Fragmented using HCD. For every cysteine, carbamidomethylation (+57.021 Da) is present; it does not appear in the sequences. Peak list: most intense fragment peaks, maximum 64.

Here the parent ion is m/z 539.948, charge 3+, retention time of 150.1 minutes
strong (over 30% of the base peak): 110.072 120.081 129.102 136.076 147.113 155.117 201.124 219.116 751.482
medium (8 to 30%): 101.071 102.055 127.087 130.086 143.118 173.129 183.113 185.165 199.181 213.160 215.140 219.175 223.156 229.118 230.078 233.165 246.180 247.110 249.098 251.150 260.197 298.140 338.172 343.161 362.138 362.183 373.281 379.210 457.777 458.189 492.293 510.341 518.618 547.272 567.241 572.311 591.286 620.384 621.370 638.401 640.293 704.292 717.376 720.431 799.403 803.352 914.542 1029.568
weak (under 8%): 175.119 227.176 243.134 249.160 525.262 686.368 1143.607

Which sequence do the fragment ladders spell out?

Neutral precursor mass: 1616.822 Da, from m/z 539.948 at charge 3+.

y series read C-terminus first; origin at water plus a proton (19.018):
y1 147.113: +128.095 = K
y2 260.197: +113.084 = L/I
y3 373.281: +113.084 = L/I
y4 510.341: +137.060 = H
y5 638.401: +128.060 = Q
y6 751.482: +113.081 = L/I
y7 914.542: +163.060 = Y
y8 1029.568: +115.026 = D
y9 1143.607: +114.039 = N
The gap from the last y ion to the whole peptide (MH+) is 474.22, which corresponds to an unassigned stretch

From the N-terminus, the b series, with one proton (1.007) as its origin:
b2 247.110: +246.103 = a gap that fits M(+15.99) + V (order open)
b3 362.138: +115.028 = D
b 704.292: +342.154 = an unassigned stretch

The complement of y 1143.607 lies 113.09 from b 362.138: L/I

The steps fix [246.103 Da]DLNDYLQHLLK, where a mass stands for residues that they leave open. Each L may be isoleucine.

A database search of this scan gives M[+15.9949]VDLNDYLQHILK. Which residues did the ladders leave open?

- M[+15.9949]V: calculated 246.104, observed 246.103
The whole peptide comes to 1616.823 Da, against 1616.822 measured.

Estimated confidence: high, 99%
Ion assignments: 101.071 -> Imm-Q, 110.072 -> Imm-H, 129.102 -> y1-H2O, 130.086 -> y1-NH3, 136.076 -> Imm-Y, 147.113 -> y1, 183.113 -> b2-CH4SO, 199.181 -> IL-CO internal, 201.124 -> DL-CO internal, 219.116 -> a2, 223.156 -> HI-CO internal, 227.176 -> IL internal, 229.118 -> DL internal, 230.078 -> ND internal, 247.110 -> b2, 251.150 -> HI internal, 260.197 -> y2, 298.140 -> b3-CH4SO, 343.161 -> DLN internal, 362.138 -> b3, 373.281 -> y3, 379.210 -> LQH internal, 457.777 -> y7²⁺, 458.189 -> DLND internal, 492.293 -> LQHI internal, 510.341 -> y4, 518.618 -> precursor-CH4SO³⁺, 572.311 -> y9²⁺, 621.370 -> y5-NH3, 638.401 -> y5, 640.293 -> b6-CH4SO, 686.368 -> y11²⁺, 704.292 -> b6, 751.482 -> y6, 803.352 -> b7-CH4SO, 914.542 -> y7, 1029.568 -> y8, 1143.607 -> y9